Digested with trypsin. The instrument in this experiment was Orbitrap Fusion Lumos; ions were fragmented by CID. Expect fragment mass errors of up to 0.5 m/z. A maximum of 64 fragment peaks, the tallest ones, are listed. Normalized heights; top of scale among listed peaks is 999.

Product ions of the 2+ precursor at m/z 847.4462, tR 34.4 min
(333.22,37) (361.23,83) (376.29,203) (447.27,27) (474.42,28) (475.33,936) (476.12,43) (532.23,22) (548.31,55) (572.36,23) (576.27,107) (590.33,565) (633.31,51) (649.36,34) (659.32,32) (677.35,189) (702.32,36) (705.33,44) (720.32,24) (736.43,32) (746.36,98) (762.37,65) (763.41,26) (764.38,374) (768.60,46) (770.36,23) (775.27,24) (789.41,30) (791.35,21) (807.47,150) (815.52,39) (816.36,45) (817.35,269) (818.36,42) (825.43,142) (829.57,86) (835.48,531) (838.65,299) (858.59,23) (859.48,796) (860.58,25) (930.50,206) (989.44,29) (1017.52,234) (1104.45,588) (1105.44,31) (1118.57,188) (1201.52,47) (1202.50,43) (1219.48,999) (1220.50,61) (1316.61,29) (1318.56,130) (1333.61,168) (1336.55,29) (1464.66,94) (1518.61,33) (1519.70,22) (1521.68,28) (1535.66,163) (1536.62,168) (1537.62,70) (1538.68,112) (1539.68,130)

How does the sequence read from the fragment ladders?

Precursor at m/z 847.4462 and 2+, hence neutral mass 1692.878 Da.

y ions, from the C-terminus, starting at water plus a proton (19.018):
y1 376.29: +357.27 = K(+229.16)
y2 475.33: +99.04 = V
y3 590.33: +115.00 = D
y4 705.33: +115.00 = D
y5 762.37: +57.04 = G
y6 859.48: +97.11 = P
y7 930.50: +71.02 = A
y8 1017.52: +87.02 = S
y9 1118.57: +101.05 = T
y11 1333.61: +215.04 = maybe N + T, or Q + S; order not shown
Between the last y ion and the whole peptide (MH+): 360.28 = M with the terminal +229.16

The b ladder begins at 1.007 (a proton) and is read from the N-terminus:
b1 361.23: +360.22 = M with the terminal +229.16
b3 576.27: +215.04 = maybe N + T, or Q + S; order not shown
b4 677.35: +101.08 = T
b5 764.38: +87.03 = S
b6 835.48: +71.10 = A
b8 989.44: +153.96 = maybe G + P; order not shown
b9 1104.45: +115.01 = D
b11 1318.56: +214.11 = maybe D + V, or L/I + T; order not shown
Delta mass, final b ion to full peptide (MH+ minus water): 357.31 = K(+229.16)

From these steps alone: (tmt)-M[gap 215.04]TSAPGDDVK(tmt).

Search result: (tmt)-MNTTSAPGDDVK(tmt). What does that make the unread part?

215.04: NT, 215.091 by calculation
Calculated mass 1692.876 Da; observed 1692.878 Da.

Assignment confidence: firm
Annotation:
333.22 → a1
361.23 → b1
376.29 → y1
447.27 → a2
475.33 → y2
548.31 → a3
572.36 → y3-18
576.27 → b3
590.33 → y3
649.36 → a4
659.32 → b4-18
677.35 → b4
705.33 → y4
736.43 → a5
746.36 → b5-18
762.37 → y5
763.41 → y5 13C
764.38 → b5
807.47 → a6
817.35 → b6-18
835.48 → b6
838.65 → p-18^2+
859.48 → y6
860.58 → y6 13C
930.50 → y7
989.44 → b8
1017.52 → y8
1104.45 → b9
1105.44 → b9 13C
1118.57 → y9
1219.48 → b10 or y10
1316.61 → y11-17
1318.56 → b11
1333.61 → y11